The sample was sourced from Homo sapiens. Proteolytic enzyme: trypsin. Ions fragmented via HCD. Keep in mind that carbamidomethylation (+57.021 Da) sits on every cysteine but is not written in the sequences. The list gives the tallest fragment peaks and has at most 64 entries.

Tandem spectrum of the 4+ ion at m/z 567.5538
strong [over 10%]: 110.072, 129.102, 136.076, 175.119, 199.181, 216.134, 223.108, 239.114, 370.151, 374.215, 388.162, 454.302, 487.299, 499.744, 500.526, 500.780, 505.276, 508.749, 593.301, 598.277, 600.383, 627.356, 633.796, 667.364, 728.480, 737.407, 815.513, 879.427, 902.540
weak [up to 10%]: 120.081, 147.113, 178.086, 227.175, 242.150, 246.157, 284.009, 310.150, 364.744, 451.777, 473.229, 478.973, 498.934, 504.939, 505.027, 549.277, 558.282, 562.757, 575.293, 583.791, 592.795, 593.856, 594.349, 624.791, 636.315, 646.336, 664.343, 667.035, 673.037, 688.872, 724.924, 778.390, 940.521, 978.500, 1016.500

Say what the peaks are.
y1 175.119
y2 246.157
y3 374.215
y4 487.299
y5 600.383
y6 728.480
y6^2 364.744
y7 815.513
y8 902.540
y8^2 451.777
y18^2 940.521
y18^3 627.356
y19^3 673.037
y19^4 505.027
b3 388.162
b10^2 562.757
b11^2 598.277
b12^2 633.796
b3-H2O 370.151
b12-H2O^2 624.791
a2 223.108
internal LL-CO 199.181
internal SK 216.134
internal LL 227.175
internal HT 239.114
internal LQ 242.150
immonium H 110.072
immonium Y 136.076
y19^4 M+1 505.276

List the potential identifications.
SYHTYGRTSAAAVSSKLLQAR
Confidence in the match: firm, 99%